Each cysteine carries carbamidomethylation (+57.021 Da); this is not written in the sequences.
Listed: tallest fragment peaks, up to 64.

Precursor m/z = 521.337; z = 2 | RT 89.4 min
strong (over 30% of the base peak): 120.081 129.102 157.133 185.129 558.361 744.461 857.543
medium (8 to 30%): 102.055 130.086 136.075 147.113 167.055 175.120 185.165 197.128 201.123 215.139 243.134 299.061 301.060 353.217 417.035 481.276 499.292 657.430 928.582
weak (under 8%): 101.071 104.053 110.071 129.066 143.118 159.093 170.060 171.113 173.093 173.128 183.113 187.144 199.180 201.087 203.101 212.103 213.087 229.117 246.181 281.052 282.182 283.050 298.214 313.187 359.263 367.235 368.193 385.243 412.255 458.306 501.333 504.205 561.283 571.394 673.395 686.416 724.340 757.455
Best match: LAISVGAALVK
Chance of being right: 0.99
Modifications: none; Calculated monoisotopic mass: 1040.6594 Da; Neutral mass: 1040.659 Da
Interpreted peaks:
y(8)	744.461
b(2)	185.129
a(2)	157.133
y(9)	857.543
y(6)	558.361
y(1)-H2O	129.102
y(7)	657.430
IS internal	201.123
y(1)	147.113
y(10)	928.582
y(1)-NH3	130.086
y(2)	246.181
IS-CO internal	173.128
b(3)	298.214
GAAL internal	313.187
b(4)-H2O	367.235
GA-CO internal	101.071
GA internal	129.066
IS-H2O internal	183.113
b(4)	385.243
y(3)	359.263

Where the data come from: Proteins were subjected to digestion with trypsin. Acquired on Orbitrap Exploris 480 with HCD.